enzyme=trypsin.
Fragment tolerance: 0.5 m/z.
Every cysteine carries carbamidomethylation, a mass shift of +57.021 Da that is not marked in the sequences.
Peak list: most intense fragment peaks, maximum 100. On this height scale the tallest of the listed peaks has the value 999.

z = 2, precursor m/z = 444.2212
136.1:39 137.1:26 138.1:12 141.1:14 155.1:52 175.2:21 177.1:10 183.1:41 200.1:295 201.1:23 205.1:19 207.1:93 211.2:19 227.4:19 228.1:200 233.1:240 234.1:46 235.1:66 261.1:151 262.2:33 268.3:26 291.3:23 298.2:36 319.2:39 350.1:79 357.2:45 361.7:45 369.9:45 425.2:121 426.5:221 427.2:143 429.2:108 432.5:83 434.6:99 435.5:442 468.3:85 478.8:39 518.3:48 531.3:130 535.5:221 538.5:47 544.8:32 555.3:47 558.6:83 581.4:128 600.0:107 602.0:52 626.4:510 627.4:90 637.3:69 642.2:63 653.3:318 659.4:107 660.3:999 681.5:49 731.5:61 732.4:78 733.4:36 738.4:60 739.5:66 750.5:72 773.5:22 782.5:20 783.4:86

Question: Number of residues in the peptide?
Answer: 7 residues long.

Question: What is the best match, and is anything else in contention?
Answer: NLEDFNK(+8) 95%

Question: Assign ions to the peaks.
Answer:
  660.3 y5+
  435.5 parent-H2O++
  200.1 a2+
  228.1 b2+
  531.3 y4+
  642.2 y5-H2O+
  155.1 y1+
  357.2 b3+
  773.5 y6+
  211.2 b2-NH3+

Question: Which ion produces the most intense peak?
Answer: The peak at m/z 660.3 belongs to y5+, i.e. the last 5 residues (EDFNK), charge 1+.

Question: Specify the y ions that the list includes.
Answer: y1, y4, y5 and y6.

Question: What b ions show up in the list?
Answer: b2 and b3.

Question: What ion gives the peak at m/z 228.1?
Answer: What appears at m/z 228.1 is b2+, namely the first 2 residues (NL), charge 1+.